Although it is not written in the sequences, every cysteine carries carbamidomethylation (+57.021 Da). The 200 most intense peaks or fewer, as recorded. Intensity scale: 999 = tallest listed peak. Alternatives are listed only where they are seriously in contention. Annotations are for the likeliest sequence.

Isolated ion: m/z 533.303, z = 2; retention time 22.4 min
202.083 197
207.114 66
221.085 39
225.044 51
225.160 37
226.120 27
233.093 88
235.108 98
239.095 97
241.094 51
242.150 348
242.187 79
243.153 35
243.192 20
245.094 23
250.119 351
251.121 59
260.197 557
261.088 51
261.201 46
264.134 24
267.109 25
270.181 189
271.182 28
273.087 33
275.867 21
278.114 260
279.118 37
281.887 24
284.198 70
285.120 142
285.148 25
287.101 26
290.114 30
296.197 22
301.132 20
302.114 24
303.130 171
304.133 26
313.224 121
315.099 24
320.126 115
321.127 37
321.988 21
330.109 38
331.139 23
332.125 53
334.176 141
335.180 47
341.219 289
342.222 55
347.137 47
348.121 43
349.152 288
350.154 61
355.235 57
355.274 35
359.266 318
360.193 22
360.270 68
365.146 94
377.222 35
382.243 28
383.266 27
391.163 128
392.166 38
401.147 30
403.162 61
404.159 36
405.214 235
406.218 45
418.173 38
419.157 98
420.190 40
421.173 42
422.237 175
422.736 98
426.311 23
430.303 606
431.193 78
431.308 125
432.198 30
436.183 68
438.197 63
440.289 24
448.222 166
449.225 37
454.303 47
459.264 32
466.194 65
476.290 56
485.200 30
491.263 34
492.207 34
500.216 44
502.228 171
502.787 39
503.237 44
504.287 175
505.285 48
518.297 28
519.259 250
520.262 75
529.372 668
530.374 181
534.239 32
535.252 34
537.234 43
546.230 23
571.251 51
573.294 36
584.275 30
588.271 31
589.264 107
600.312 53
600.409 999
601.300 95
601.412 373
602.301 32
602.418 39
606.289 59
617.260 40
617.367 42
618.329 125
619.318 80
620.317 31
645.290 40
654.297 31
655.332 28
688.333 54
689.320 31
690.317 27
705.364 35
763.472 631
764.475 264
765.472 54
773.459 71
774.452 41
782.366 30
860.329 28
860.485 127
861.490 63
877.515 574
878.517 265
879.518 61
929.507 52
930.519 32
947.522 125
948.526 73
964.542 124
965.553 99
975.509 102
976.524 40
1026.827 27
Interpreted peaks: [(260.20, "y2 +IK"), (359.27, "y3 +V"), (430.30, "y4 +A"), (529.37, "y5 +V"), (600.41, "y6 +A"), (763.47, "y7 +Y"), (382.24, "y7++"), (877.52, "y8 +N"), (964.54, "y9 +S"), (303.13, "b3 +TSN"), (466.19, "b4 +Y"), (537.23, "b5 +A"), (242.19, "y2-H2O"), (860.49, "y8-NH3"), (947.52, "y9-NH3"), (285.12, "b3-H2O"), (689.32, "b7-H2O"), (438.20, "a4"), (202.08, "internal SN"), (207.11, "internal YA-CO"), (235.11, "internal YA"), (242.15, "internal AVA"), (250.12, "internal NY-CO"), (270.18, "internal VAV"), (278.11, "internal NY"), (284.20, "internal AVI"), (334.18, "internal YAV"), (341.22, "internal AVAV"), (347.14, "internal SNY-H2O"), (349.15, "internal NYA"), (365.15, "internal SNY"), (383.27, "internal VAVI"), (405.21, "internal YAVA"), (436.18, "internal SNYA"), (448.22, "internal NYAV"), (243.15, "internal AVA 13C"), (243.19, "y2-H2O 13C"), (251.12, "internal NY-CO 13C"), (261.20, "y2 13C"), (271.18, "internal VAV 13C"), (279.12, "internal NY 13C"), (304.13, "b3 13C"), (335.18, "internal YAV 13C"), (342.22, "internal AVAV 13C"), (350.15, "internal NYA 13C"), (360.27, "y3 13C"), (406.22, "internal YAVA 13C"), (431.31, "y4 13C"), (449.23, "internal NYAV 13C"), (530.37, "y5 13C"), (601.41, "y6 13C"), (602.42, "y6 13C2"), (764.48, "y7 13C"), (765.47, "y7 13C2"), (861.49, "y8-NH3 13C"), (878.52, "y8 13C"), (879.52, "y8 13C2"), (948.53, "y9-NH3 13C"), (965.55, "y9 13C")]
Proposed sequence: TSNYAVAVIK
ID confidence: secure
Modified residues: none
Explained intensity: 68%
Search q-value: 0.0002
Source protein: Transferrin (LOC113509694, Q6UQ29)
Organism: Galleria mellonella
Order taken from the database: I9-K10

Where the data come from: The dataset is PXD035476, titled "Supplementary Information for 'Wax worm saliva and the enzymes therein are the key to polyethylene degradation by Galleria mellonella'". Material from Galleria mellonella was analysed. Sample conditions: material: saliva; time: larva; medium: beeswax. Digestion was done with trypsin. Analysis was carried out on Q Exactive HF.